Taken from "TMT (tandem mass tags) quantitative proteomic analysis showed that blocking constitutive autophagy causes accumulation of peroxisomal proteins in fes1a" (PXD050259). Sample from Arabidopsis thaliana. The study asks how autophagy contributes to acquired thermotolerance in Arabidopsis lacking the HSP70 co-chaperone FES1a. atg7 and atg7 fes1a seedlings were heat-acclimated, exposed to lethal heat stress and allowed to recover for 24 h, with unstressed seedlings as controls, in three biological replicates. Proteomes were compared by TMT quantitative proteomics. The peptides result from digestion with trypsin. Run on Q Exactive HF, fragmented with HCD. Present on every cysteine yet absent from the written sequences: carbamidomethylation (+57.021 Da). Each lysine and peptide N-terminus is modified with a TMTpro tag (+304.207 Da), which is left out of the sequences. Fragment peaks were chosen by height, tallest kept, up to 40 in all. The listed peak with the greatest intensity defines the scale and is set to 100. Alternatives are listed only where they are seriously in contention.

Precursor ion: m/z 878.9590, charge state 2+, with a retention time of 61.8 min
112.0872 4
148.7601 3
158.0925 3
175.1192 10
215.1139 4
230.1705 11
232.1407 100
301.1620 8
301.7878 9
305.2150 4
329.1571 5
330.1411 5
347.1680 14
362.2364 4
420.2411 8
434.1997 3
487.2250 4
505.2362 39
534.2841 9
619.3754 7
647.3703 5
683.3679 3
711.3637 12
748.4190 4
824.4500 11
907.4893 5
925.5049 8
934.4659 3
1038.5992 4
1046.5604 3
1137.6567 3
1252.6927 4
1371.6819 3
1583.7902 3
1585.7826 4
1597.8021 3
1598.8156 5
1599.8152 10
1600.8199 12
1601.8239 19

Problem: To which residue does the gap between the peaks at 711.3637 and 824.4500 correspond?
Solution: The distance between the peaks is 113.0863, which fits the residue mass of leucine or isoleucine (L/I), 113.0841.

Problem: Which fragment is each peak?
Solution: 175.1192 y1, 232.1407 y2, 347.1680 y3, 434.1997 y4, 505.2362 y5, 362.2364 b1, 711.3637 b4, 824.4500 b5, 925.5049 b6, 1137.6567 b8, 158.0925 y1-NH3, 215.1139 y2-NH3, 329.1571 y3-H2O, 330.1411 y3-NH3, 487.2250 y5-H2O, 907.4893 b6-H2O, 683.3679 a4, 112.0872 immonium R-NH3, 305.2150 intact tag

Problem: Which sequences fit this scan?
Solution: {"GGYEITIVDASN(+0.98)GR": 0.99}

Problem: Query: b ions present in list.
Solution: b1, b4, b5, b6 and b8.

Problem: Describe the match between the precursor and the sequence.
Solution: Error in ppm: +4.0 (calculated m/z 878.9555).

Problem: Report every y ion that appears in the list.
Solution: y1, y2, y3, y4 and y5.

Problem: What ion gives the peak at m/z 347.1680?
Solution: That's y3 at m/z 347.1680, in other words the last 3 residues (NGR), charge 1+.